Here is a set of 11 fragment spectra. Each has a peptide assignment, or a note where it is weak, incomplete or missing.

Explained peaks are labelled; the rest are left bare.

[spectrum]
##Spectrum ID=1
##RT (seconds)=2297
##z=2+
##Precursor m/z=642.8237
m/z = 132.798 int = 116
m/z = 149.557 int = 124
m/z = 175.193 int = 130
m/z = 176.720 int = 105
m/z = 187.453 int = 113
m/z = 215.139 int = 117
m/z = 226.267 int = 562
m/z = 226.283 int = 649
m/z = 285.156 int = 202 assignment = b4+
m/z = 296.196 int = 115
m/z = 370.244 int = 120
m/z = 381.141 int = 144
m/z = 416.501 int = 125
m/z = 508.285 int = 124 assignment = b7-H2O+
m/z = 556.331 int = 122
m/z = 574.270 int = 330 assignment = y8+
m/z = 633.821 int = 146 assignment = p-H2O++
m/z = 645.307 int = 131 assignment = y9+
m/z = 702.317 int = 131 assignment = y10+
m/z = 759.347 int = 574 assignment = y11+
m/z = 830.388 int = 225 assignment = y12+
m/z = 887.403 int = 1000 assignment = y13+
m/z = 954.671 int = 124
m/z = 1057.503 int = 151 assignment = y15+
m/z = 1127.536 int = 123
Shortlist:
1. GGLGLGAGGAGGGGGGGR (prob. 90%)
Residues whose order the peaks leave open: G1-L3, G11-R18

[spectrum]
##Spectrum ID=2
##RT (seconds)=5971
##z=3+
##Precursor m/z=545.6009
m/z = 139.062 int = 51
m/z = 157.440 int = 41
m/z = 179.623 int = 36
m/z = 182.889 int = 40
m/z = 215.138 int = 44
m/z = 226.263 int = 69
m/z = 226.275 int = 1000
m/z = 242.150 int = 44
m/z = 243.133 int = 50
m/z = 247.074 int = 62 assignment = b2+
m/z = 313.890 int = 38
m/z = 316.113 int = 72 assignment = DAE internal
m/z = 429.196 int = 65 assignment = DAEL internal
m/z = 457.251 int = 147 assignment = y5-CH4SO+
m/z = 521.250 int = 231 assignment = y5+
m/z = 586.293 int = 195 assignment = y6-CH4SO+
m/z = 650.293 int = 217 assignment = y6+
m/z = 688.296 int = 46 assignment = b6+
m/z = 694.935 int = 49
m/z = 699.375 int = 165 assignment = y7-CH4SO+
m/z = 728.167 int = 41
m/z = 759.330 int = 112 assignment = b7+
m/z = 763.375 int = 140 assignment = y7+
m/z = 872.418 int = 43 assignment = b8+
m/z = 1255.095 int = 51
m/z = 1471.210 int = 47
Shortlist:
1. MDAELQALLEGAM[Oxidation]AR (prob. 90%)
Residues whose order the peaks leave open: M1-D2, A3-Q6, G11-R15

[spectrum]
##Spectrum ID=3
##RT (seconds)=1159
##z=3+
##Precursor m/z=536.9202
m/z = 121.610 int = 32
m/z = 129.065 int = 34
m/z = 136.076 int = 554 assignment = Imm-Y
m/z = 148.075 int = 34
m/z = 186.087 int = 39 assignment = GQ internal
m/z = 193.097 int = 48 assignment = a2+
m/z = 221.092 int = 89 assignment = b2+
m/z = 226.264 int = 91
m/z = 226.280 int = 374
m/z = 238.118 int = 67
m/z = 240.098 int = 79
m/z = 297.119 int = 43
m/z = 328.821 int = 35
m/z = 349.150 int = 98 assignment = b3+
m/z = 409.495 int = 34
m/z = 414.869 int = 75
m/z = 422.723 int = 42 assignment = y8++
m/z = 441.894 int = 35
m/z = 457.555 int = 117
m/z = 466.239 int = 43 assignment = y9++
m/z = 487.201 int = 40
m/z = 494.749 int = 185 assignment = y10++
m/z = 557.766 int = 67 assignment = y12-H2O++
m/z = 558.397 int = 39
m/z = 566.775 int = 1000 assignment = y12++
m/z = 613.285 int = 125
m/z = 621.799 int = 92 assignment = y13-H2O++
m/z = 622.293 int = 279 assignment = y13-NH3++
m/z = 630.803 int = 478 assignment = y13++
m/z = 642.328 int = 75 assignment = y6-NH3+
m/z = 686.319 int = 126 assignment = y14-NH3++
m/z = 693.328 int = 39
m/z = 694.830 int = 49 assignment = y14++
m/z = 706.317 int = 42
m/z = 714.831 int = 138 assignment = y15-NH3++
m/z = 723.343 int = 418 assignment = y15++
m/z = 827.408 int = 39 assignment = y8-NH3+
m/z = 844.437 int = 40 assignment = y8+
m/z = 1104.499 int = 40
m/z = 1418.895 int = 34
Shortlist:
1. YGQQGSGSGQSPSRGR (prob. 90%)
Residues whose order the peaks leave open: G5-S6, G9-R16

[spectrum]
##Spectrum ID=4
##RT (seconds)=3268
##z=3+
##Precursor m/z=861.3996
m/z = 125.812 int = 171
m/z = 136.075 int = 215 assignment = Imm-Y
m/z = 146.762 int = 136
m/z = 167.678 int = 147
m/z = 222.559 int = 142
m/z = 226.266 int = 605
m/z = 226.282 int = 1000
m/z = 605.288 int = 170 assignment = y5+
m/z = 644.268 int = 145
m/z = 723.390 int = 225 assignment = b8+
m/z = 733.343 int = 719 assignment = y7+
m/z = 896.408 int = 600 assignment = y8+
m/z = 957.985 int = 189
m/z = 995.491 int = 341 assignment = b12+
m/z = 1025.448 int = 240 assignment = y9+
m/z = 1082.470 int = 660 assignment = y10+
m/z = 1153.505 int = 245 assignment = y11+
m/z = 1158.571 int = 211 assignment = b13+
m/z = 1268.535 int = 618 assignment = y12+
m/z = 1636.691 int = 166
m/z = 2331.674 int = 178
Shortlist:
1. GRPQAAAAAGSGYGVDAGEYGATAEER (prob. 90%)
Residues whose order the peaks leave open: G1-A8, A9-G12, G14-V15, G21-A22, T23-R27

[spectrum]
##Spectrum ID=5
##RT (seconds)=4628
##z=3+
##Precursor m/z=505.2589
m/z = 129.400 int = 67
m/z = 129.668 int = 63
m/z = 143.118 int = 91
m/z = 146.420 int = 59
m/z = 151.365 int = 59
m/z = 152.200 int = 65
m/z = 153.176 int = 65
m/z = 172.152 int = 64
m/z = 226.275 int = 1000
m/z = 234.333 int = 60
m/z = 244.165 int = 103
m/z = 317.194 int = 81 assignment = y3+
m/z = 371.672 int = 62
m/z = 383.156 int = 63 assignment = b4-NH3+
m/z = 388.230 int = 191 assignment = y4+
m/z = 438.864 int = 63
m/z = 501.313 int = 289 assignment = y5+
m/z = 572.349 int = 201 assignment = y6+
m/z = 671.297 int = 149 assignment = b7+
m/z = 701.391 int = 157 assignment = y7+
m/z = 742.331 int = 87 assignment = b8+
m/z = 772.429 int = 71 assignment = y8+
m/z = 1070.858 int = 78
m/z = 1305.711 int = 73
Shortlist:
1. QEAAAAEAAEALAAAR (prob. 90%)
Residues whose order the peaks leave open: Q1-E7, A14-R16

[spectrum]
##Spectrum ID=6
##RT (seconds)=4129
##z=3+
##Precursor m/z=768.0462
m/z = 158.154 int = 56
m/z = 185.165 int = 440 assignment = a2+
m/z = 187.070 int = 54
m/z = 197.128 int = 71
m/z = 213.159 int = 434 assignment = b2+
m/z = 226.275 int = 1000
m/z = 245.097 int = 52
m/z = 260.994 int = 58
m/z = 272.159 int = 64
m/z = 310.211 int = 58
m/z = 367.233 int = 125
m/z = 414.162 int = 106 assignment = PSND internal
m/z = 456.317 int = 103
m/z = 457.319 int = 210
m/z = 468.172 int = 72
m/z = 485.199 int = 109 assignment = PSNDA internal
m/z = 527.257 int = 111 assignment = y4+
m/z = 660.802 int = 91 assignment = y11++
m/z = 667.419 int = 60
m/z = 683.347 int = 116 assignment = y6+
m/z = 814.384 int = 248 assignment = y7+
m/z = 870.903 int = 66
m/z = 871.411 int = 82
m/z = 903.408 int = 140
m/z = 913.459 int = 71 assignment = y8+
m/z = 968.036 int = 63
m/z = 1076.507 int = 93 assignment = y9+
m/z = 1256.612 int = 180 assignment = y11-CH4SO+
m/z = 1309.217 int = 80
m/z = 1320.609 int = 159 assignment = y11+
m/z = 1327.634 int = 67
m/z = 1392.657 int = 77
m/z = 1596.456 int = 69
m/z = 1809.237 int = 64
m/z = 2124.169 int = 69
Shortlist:
1. VIITAPSNDAPM[Oxidation]YVMGVNHEK (prob. 90%)
Residues whose order the peaks leave open: V1-I2, I3-A10, P11-M12, G16-V17, N18-K21

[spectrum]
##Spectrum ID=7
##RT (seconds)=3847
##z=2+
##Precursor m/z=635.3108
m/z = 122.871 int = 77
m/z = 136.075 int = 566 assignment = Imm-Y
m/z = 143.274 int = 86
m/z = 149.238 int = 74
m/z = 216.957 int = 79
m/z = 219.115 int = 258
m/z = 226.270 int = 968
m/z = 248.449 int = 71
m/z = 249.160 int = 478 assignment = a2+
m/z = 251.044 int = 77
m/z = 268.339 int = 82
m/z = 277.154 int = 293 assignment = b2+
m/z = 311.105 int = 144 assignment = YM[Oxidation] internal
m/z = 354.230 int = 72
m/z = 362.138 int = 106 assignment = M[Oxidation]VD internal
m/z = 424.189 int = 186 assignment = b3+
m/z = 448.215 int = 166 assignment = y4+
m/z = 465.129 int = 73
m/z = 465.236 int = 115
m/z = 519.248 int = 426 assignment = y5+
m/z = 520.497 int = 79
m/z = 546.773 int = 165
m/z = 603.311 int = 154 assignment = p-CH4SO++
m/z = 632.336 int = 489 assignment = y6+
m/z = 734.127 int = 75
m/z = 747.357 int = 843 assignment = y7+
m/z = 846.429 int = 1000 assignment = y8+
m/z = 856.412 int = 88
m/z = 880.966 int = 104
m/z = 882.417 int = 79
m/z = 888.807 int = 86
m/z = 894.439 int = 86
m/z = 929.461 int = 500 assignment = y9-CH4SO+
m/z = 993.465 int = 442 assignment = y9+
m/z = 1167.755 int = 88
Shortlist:
1. LYM[Oxidation]VDLAGSER (prob. 99%)
Residues whose order the peaks leave open: L1-Y2, G8-R11

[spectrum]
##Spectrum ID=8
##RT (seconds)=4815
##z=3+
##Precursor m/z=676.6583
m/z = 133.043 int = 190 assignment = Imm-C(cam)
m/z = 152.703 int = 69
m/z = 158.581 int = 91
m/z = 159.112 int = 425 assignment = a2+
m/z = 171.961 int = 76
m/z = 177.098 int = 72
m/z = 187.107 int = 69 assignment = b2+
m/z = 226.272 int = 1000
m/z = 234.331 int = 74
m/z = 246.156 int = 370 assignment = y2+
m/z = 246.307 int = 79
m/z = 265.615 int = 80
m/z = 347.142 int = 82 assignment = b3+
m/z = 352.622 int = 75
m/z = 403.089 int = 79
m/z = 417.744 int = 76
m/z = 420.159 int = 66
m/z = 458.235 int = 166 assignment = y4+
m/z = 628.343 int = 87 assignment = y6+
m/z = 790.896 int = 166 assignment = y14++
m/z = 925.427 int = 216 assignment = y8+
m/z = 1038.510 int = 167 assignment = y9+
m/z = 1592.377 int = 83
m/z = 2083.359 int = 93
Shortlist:
1. SVC[Carbamidomethyl]TSINEVIC[Carbamidomethyl]HGIPDAR (prob. 90%)
Residues whose order the peaks leave open: S1-V2, S5-V9, C11-H12, G13-I14, P15-D16, A17-R18

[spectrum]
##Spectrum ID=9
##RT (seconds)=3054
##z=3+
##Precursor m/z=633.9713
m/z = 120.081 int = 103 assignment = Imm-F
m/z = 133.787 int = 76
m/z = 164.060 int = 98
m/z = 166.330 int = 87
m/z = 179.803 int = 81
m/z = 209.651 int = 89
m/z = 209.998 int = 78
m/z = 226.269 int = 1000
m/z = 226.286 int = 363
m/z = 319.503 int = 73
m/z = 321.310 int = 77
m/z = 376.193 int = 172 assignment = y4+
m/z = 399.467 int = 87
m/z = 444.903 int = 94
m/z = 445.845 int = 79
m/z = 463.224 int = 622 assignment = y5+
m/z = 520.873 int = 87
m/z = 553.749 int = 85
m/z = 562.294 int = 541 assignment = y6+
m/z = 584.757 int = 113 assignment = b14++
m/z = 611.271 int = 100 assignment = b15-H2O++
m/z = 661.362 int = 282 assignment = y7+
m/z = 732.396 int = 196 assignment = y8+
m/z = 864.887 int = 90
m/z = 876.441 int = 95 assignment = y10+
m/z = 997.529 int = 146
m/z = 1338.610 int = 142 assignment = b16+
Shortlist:
1. GGGGGGFRGFSSGSAVVSGGSR (prob. 90%)
Residues whose order the peaks leave open: G1-S12, G13-S14, G19-R22

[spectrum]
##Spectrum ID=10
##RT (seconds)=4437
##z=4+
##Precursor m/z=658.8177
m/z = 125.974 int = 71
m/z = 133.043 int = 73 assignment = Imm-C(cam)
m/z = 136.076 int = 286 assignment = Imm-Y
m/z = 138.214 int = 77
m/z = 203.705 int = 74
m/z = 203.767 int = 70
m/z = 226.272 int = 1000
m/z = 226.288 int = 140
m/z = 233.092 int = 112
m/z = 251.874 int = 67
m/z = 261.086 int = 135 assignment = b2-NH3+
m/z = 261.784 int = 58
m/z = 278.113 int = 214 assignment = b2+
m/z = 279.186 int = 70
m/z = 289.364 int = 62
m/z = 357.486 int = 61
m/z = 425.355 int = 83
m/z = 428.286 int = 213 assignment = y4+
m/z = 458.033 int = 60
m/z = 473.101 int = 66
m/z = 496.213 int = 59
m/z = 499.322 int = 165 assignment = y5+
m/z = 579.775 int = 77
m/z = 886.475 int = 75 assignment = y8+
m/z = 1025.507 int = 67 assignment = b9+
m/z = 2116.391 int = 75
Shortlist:
1. YNPATDHIISNASC[Carbamidomethyl]TTNC[Carbamidomethyl]LAPLAK (prob. 60%)

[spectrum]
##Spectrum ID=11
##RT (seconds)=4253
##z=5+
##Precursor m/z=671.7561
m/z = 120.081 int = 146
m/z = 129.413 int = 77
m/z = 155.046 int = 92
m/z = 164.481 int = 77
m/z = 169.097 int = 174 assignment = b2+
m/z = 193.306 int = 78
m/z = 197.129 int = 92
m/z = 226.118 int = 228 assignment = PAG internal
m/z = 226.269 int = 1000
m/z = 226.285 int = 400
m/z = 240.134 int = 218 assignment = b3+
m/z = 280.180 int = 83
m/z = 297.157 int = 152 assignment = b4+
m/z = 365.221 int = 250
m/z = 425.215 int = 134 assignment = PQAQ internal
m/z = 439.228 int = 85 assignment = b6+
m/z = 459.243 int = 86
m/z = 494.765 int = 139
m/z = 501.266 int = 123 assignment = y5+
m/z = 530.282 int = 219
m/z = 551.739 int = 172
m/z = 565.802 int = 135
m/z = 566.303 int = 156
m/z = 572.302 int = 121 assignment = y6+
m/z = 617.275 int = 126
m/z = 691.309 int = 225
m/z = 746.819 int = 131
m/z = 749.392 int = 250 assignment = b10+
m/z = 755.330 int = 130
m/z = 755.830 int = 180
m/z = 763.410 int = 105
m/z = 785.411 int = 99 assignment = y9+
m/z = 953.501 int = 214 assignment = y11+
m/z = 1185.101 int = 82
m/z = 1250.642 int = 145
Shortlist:
1. APAGAAAPAAPAAAAAAAPQAQPAAVPQAPAAAAAPAADK (prob. 60%)

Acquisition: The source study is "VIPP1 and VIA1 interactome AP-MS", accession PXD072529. Species listed for the study: Synechocystis sp. PCC 6803 and Chlamydomonas reinhardtii. Experimental condition: extract: co-immunoprecipitation eluate, in-gel trypsin digest. Enzyme: trypsin. The method of fragmentation was HCD.